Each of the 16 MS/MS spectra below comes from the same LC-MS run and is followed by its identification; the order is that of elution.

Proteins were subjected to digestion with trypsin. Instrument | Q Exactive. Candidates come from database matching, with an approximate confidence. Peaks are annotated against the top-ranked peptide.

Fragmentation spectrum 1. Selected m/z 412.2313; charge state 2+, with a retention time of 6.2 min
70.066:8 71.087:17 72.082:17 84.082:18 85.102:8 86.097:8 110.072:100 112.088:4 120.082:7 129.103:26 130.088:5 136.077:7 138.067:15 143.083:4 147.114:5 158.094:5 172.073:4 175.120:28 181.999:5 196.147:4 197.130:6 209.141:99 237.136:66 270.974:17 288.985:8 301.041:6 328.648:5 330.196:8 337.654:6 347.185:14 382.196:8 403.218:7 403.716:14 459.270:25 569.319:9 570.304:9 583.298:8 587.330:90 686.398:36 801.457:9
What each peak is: 110.072: Imm-H, 209.141: a2+, 587.330: y6+, 237.136: b2+, 686.398: y7+, 175.120: y1+, 459.270: y5+, 72.082: Imm-V, 403.716: prec-NH3++, 347.185: b3-H2O+, 570.304: y6-NH3+, 158.094: y1-NH3+, 112.088: Imm-R-NH3
Putative IDs:
- HVQGGAVR (confidence 0.99)
Error: +2.4 ppm
Share of listed intensity explained: 68%
Order taken from the database: G4-V7

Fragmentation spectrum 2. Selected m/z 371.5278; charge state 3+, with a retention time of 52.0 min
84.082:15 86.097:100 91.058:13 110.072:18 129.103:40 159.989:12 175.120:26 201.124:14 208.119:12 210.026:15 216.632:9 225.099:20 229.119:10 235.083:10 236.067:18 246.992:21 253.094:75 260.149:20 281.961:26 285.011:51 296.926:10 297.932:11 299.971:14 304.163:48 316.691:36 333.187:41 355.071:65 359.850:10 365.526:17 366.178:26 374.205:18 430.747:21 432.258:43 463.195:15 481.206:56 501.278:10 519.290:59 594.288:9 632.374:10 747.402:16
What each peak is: 86.097: Imm-L/I, 253.094: b2+, 519.290: y4+, 481.206: b4+, 304.163: y2+, 432.258: y3+, 333.187: y8+++, 316.691: y5++, 366.178: b3+, 175.120: y1+, 430.747: y7++, 225.099: a2+, 260.149: y4++, 374.205: y6++, 110.072: Imm-H, 365.526: prec-H2O+++, 747.402: y6+, 84.082: Imm-K-NH3, 463.195: b4-H2O+, 201.124: int LS, 208.119: y3-NH3++, 235.083: b2-H2O+, 632.374: y5+, 501.278: y4-H2O+, 229.119: int ID, 216.632: y3++, 594.288: b5+
Putative IDs:
- DHIDLSKER (confidence 0.99)
Error: -0.6 ppm
Share of listed intensity explained: 71%
Order taken from the database: none

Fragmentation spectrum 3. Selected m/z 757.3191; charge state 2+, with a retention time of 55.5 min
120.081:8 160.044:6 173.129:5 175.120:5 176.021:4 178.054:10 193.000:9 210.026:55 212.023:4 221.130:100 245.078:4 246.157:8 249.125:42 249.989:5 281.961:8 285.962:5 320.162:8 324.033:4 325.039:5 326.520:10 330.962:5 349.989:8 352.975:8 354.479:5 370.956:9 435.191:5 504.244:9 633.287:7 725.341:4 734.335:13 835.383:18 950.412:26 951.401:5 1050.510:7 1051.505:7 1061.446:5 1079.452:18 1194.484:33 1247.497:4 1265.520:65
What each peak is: 221.130: a2+, 1265.520: y11+, 249.125: b2+, 1194.484: y10+, 950.412: y8+, 1079.452: y9+, 835.383: y7+, 734.335: y6+, 504.244: y4+, 320.162: b3+, 120.081: Imm-F, 246.157: y2+, 633.287: y5+, 175.120: y1+, 435.191: b4+, 1061.446: y9-H2O+, 245.078: int DE
Putative IDs:
- TFADEDTTEEEAR (confidence 0.99)
Error: +1.3 ppm
Share of listed intensity explained: 66%
Order taken from the database: T1-F2

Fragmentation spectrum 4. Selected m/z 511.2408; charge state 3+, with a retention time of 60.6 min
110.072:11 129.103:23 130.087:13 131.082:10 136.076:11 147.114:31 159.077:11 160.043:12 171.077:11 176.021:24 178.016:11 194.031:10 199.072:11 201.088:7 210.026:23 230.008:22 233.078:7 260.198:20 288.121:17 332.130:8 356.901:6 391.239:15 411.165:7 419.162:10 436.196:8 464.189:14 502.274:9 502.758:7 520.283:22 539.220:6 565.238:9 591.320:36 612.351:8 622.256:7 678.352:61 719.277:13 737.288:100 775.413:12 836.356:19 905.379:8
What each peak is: 737.288: b8-H2O+, 678.352: y6+, 591.320: y5+, 147.114: y1+, 129.103: y1-H2O+, 520.283: y4+, 260.198: y2+, 836.356: b9-H2O+, 288.121: int SAE, 391.239: y3+, 464.189: b5-H2O+, 130.087: y1-NH3+, 159.077: int TG, 199.072: b2-H2O+, 110.072: Imm-H, 131.082: int TG-CO, 419.162: int SAEM, 502.274: y4-H2O+, 565.238: b6-H2O+, 332.130: int AEM, 201.088: int AE, 411.165: int HTGD, 622.256: b7-H2O+
Putative IDs:
- ESGAHTGDVSAEMLK (confidence 0.90)
Error: +1.4 ppm
Share of listed intensity explained: 70%
Order taken from the database: E1-V9

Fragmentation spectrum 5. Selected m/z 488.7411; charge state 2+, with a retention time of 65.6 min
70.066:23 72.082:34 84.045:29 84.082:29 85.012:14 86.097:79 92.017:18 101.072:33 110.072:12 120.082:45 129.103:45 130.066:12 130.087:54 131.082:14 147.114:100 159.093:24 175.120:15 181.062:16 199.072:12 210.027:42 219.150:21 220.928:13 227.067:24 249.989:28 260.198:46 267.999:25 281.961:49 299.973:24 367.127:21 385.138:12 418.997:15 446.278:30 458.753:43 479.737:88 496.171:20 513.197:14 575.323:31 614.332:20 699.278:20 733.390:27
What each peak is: 147.114: y1+, 479.737: prec-H2O++, 86.097: Imm-L/I, 130.087: y1-NH3+, 260.198: y2+, 129.103: y1-H2O+, 101.072: a1+, 575.323: y4+, 446.278: y3+, 84.045: Imm-E-H2O, 84.082: Imm-K-NH3, 733.390: y6+, 159.093: Imm-W, 227.067: b2-NH3+, 699.278: b6-H2O+, 513.197: b5-H2O+, 385.138: b4-NH3+
Putative IDs:
- QDGTEWLK (confidence 0.99)
Error: +1.5 ppm
Share of listed intensity explained: 56%
Order taken from the database: Q1-D2, G3-T4

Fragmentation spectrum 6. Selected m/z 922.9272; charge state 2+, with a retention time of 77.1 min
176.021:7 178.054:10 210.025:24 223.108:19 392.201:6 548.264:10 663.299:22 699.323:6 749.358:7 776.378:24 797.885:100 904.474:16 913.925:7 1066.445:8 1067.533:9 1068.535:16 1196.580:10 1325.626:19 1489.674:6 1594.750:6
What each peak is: 797.885: y14++, 776.378: y7+, 663.299: y6+, 1325.626: y11+, 223.108: a2+, 904.474: y8+, 1196.580: y10+, 548.264: y5+, 1067.533: y9+, 749.358: y13++, 913.925: prec-H2O++, 1594.750: y14+
Putative IDs:
- SYPTAEEYKLDMANGR (confidence 0.99)
Error: -0.7 ppm
Share of listed intensity explained: 75%
Order taken from the database: S1-Y2, T4-A5, M12-R16

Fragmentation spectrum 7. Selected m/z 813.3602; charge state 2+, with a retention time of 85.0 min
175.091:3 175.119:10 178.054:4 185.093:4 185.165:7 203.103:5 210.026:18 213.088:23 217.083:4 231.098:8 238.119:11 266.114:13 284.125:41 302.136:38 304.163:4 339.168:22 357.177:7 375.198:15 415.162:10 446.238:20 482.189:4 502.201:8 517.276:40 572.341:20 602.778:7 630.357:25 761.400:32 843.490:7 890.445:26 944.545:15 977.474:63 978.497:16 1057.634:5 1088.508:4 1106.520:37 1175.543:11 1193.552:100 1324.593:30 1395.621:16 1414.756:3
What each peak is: 1193.552: y11+, 977.474: y9+, 284.125: b3-H2O+, 517.276: y5+, 302.136: b3+, 1106.520: y10+, 761.400: y7+, 1324.593: y12+, 890.445: y8+, 630.357: y6+, 213.088: b2-H2O+, 446.238: y4+, 1395.621: y13+, 375.198: y3+, 1175.543: y11-H2O+, 175.119: y1+, 415.162: b4-H2O+, 231.098: b2+, 502.201: b5-H2O+, 203.103: a2+, 217.083: int SE, 1088.508: y10-H2O+, 304.163: y2+
Putative IDs:
- ETAMSESEMIAAAER (confidence 0.99)
Error: -0.9 ppm
Share of listed intensity explained: 78%
Order taken from the database: E1-T2
Probably mixed in: IVGGNELTGTIPISGAK, charge 2, m/z 813.96; its peaks: 572.341: y6+, 944.545: y10+, 1057.634: y11+, 1414.756: y15+

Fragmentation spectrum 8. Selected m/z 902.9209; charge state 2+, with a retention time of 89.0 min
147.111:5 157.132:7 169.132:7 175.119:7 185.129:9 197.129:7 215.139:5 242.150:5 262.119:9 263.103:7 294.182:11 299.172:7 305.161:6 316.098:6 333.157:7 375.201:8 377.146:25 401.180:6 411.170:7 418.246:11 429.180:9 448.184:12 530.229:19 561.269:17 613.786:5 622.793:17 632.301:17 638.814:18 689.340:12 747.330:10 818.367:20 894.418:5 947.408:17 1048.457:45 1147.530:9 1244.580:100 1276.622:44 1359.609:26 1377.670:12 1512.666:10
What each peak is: 1244.580: y11+, 1048.457: y9+, 1359.609: y12+, 377.146: int GGFD, 818.367: y7+, 622.793: y11++, 561.269: b6+, 632.301: y5+, 947.408: y8+, 747.330: y6+, 185.129: b2+, 1147.530: y10+, 262.119: int GGF, 375.201: y3+, 197.129: int PV, 263.103: int FD, 157.132: a2+, 299.172: b4+, 175.119: y1+, 333.157: int AGGF, 242.150: b3+, 613.786: y11-H2O++, 894.418: prec-NH3++
Putative IDs:
- LAGGFDPVTEADQEAER (confidence 0.99)
Error: -0.2 ppm
Share of listed intensity explained: 66%
Order taken from the database: L1-A2, Q13-E14, A15-E16

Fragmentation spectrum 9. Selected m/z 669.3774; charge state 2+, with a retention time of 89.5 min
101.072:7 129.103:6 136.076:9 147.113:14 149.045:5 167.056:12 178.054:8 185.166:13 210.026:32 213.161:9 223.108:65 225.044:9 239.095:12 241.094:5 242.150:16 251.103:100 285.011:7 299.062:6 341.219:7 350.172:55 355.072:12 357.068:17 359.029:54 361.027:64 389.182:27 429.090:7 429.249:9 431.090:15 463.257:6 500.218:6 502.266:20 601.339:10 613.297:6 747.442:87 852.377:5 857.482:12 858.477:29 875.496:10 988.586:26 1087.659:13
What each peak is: 251.103: b2+, 747.442: y6+, 223.108: a2+, 350.172: b3+, 858.477: y7-NH3+, 389.182: int QPY, 988.586: y8+, 502.266: int LQPY, 242.150: int LQ, 147.113: y1+, 185.166: int VL-CO, 1087.659: y9+, 875.496: y7+, 601.339: int PYQLV, 213.161: int VL, 136.076: Imm-Y, 101.072: Imm-Q, 341.219: int VLQ, 463.257: b4+, 129.103: y1-H2O+
Putative IDs:
- SYVLQPYQLVK (confidence 0.99)
Error: +0.9 ppm
Share of listed intensity explained: 64%
Order taken from the database: S1-Y2, P6-V10

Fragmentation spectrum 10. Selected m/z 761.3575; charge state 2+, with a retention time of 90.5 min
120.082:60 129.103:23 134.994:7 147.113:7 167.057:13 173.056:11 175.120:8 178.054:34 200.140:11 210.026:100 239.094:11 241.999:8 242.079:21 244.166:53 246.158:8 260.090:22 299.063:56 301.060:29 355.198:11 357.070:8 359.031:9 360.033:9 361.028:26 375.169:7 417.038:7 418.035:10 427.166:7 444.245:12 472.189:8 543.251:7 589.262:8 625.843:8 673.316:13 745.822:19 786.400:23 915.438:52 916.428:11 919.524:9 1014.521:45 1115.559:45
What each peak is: 120.082: Imm-F, 244.166: y2+, 915.438: y8+, 1115.559: y10+, 1014.521: y9+, 129.103: y1-H2O+, 786.400: y7+, 260.090: b3+, 242.079: b3-H2O+, 673.316: y6+, 444.245: y4+, 355.198: y3-H2O+, 173.056: b2+, 589.262: b6-H2O+, 147.113: y1+
Putative IDs:
- DGSFTVEINDAEPK (confidence 0.99)
Error: +0.6 ppm
Share of listed intensity explained: 49%
Order taken from the database: D1-G2, N9-D10, A11-E12

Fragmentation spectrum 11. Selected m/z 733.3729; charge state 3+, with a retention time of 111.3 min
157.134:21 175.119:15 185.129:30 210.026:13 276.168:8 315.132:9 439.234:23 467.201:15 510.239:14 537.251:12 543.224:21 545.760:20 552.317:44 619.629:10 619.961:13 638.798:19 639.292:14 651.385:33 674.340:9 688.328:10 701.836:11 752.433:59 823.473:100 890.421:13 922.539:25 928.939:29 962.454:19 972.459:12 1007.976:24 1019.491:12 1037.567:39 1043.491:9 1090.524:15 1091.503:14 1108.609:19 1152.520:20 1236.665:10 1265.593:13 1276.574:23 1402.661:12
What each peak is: 823.473: y7+, 752.433: y6+, 552.317: y4+, 1037.567: y9+, 651.385: y5+, 922.539: y8+, 439.234: y3+, 1276.574: b14+, 543.224: int PMGAAD, 545.760: b12++, 962.454: b10+, 638.798: b14++, 1108.609: y10+, 467.201: b5+, 1090.524: b12+, 175.119: y1+, 510.239: b11++, 537.251: b12-NH3++, 1019.491: b11+, 688.328: b15++, 1236.665: y12+, 315.132: int GAAD, 276.168: y2+
Putative IDs:
- ANSGHPGLPMGAADVATVLYTR (confidence 0.99)
Error: +0.9 ppm
Share of listed intensity explained: 68%
Order taken from the database: A1-H5, P6-M10
Probably mixed in: LAASPDELHIFDSEGHSFAR, charge 3, m/z 733.68; its peaks: 185.129: b2+, 674.340: y6+, 890.421: y8+, 1265.593: y11+, 1402.661: y12+

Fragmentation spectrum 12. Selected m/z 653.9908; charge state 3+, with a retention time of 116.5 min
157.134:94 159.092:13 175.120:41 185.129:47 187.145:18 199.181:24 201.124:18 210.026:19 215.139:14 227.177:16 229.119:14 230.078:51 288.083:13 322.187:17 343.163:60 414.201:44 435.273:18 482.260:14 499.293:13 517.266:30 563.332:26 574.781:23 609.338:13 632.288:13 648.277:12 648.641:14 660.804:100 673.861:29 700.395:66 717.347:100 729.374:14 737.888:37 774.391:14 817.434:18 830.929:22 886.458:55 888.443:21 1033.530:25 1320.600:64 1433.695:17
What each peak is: 660.804: y11++, 717.347: y12++, 157.134: a2+, 700.395: y5+, 1320.600: y11+, 343.163: int LND, 886.458: y7+, 230.078: int ND, 185.129: b2+, 414.201: b4+, 175.120: y1+, 517.266: y8++, 563.332: y4+, 1033.530: y8+, 199.181: int II-CO, 574.781: y9++, 435.273: y3+, 201.124: int DI-CO, 322.187: y2+, 1433.695: y12+, 227.177: int II, 229.119: int DI, 632.288: y10++, 288.083: int GDD
Putative IDs:
- ALNDIIGDDFGEHQIFR (confidence 0.99)
Error: +1.0 ppm
Share of listed intensity explained: 77%
Order taken from the database: A1-L2, N3-D4, G11-E12

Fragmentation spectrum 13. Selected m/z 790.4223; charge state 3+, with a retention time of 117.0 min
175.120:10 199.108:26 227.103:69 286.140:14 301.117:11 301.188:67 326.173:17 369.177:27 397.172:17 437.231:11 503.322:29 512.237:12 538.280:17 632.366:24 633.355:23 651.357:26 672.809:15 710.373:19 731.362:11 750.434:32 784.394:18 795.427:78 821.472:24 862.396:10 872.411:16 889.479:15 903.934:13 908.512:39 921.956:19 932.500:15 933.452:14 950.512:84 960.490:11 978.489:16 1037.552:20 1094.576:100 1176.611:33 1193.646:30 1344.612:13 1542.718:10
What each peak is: 1094.576: y10+, 950.512: b8+, 795.427: y7+, 227.103: int EP, 908.512: y8+, 1176.611: b10+, 750.434: b6+, 1193.646: y11+, 503.322: y5+, 651.357: b5+, 199.108: int EP-CO, 632.366: y6+, 821.472: b7+, 633.355: b5-H2O+, 1037.552: y9+, 710.373: y13++, 326.173: int PEV, 538.280: b4+, 932.500: b8-H2O+, 286.140: int EVG, 512.237: int PEVGE, 437.231: b3+
Putative IDs:
- WIHTIVAEPEVGEIYEGTVVK (confidence 0.90)
Error: +5.7 ppm
Share of listed intensity explained: 70%
Order taken from the database: W1-H3, P9-E10, G17-K21

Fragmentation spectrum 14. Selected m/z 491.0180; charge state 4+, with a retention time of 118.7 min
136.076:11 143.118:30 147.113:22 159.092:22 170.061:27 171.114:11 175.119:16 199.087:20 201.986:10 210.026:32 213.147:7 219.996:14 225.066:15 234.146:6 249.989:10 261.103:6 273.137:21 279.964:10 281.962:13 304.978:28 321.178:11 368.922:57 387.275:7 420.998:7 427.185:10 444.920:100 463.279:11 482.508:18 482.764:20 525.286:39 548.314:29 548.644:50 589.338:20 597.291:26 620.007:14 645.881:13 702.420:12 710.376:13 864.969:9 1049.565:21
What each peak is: 525.286: y9++, 597.291: y5+, 147.113: y1+, 159.092: Imm-W, 1049.565: y9+, 273.137: a2+, 589.338: y10++, 645.881: y11++, 710.376: y6+, 702.420: y12++, 321.178: y3+, 234.146: y2+
Putative IDs:
- NWQELIKPNKIEFSSK (confidence 0.99)
Error: +0.6 ppm
Share of listed intensity explained: 28%
Order taken from the database: N1-E4, P8-K10, E12-F13

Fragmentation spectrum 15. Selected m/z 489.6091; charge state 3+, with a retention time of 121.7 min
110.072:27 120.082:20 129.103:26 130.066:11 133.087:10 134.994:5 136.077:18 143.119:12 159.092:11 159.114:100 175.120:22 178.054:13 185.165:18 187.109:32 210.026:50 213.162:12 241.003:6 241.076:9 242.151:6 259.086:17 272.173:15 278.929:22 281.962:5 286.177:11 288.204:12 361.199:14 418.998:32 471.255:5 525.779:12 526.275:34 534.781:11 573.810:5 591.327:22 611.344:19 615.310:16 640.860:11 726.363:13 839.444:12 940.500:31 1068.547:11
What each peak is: 159.114: a2+, 526.275: y8-NH3++, 187.109: b2+, 940.500: y7+, 110.072: Imm-H, 591.327: y9++, 175.120: y1+, 611.344: y4+, 185.165: int VL-CO, 361.199: y2+, 726.363: y5+, 525.779: y8-H2O++, 213.162: int VL, 839.444: y6+, 640.860: y10++, 286.177: b3+, 159.092: Imm-W, 1068.547: y8+, 534.781: y8++, 242.151: int LQ
Putative IDs:
- SVVLQTIDHLWR (confidence 0.90)
- SVVLQTLDHLWR (confidence 0.10)
Mass alone cannot separate the I and L versions.
Error: +0.9 ppm
Share of listed intensity explained: 58%
Order taken from the database: S1-V2, H9-L10

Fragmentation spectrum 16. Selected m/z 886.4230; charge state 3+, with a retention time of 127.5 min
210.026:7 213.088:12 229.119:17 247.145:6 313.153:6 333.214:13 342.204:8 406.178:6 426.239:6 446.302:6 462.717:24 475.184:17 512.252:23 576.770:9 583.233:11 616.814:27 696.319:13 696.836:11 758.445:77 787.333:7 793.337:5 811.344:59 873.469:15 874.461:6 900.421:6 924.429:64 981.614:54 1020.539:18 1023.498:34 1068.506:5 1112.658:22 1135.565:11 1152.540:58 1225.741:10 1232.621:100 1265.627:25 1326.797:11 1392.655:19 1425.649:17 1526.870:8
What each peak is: 1232.621: y11+, 758.445: y7+, 924.429: b8+, 811.344: b7+, 1152.540: b10+, 1023.498: b9+, 616.814: y11++, 1265.627: b11+, 462.717: b8++, 512.252: b9++, 1392.655: y12+, 1020.539: y9+, 475.184: int PDFD, 229.119: int DI, 1425.649: b12+, 873.469: y8+, 333.214: y3+, 696.319: b6+, 213.088: int PD, 583.233: b5+, 696.836: y12++, 1135.565: y10+, 576.770: b10++, 342.204: int DIL, 426.239: int PSQI, 313.153: int PSQ, 406.178: b7++, 446.302: y4+, 793.337: b7-H2O+
Putative IDs:
- HGC[Carbamidomethyl]DILDIVELC[Carbamidomethyl]PDFDPSQISVK (confidence 0.99)
Error: -1.5 ppm
Share of listed intensity explained: 83%
Order taken from the database: H1-I5, P17-Q19, S21-K23